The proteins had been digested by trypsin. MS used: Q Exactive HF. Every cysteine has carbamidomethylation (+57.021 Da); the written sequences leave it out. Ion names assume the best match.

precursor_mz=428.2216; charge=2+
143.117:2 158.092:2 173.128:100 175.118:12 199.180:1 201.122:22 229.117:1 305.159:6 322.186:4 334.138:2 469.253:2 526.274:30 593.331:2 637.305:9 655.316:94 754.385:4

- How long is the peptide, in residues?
  It has 7 residues.

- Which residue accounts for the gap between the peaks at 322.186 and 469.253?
  A residue mass of 147.068, that of phenylalanine (F), matches the observed gap of 147.067.

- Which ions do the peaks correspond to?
  175.118 y1 +R
322.186 y2 +F
469.253 y3 +F
526.274 y4 +G
655.316 y5 +E
754.385 y6 +V
201.122 b2 +TV
158.092 y1-NH3
305.159 y2-NH3
637.305 y5-H2O
173.128 a2
229.117 internal-VE
334.138 internal-EGF

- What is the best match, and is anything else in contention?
  TVEGFFR, 99%

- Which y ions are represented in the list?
  y1, y2, y3, y4, y5 and y6.